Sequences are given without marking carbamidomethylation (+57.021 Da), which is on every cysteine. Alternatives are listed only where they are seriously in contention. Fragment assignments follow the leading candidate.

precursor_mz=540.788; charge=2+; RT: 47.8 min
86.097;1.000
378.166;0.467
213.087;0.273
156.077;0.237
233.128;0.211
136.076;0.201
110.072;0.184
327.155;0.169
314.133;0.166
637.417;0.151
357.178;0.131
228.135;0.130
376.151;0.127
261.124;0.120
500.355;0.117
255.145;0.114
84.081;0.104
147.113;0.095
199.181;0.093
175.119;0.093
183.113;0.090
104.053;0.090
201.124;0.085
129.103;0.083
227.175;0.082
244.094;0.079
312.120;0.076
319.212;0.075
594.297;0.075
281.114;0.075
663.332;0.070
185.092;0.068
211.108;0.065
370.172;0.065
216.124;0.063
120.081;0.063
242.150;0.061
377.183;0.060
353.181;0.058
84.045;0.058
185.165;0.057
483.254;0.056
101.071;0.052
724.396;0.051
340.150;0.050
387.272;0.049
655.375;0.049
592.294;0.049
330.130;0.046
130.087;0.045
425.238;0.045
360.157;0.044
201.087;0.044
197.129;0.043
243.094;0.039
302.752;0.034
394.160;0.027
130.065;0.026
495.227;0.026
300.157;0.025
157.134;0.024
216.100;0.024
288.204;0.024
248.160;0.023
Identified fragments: 84.045 is Imm-E-H2O | 86.097 is Imm-L/I | 101.071 is Imm-Q | 110.072 is Imm-H | 156.077 is y1 | 211.108 is b2-NH3 | 228.135 is b2 | 233.128 is y4-H2O++ | 255.145 is y2 | 340.150 is b3-NH3 | 357.178 is b3 | 370.172 is y3 | 483.254 is y4 | 594.297 is y5-NH3 | 724.396 is y6
Possible sequences:
  INELQLDVH	0.99
Modifications: none
Elemental formula: C47H77N13O16
Calculated mass: 1079.5611 Da
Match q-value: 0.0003
Organism: Drosophila melanogaster
Neutral mass: 1079.561 Da
Residues the ladder does not order: I1-N2, L4-Q5

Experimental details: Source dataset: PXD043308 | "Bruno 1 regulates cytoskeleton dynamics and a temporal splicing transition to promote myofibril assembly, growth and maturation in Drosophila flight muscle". The biological source of the sample is Drosophila melanogaster. Sample conditions: material: flight muscle. Proteins were proteolysed with trypsin. Peptides were fragmented with HCD and the spectra were recorded on Q Exactive HF.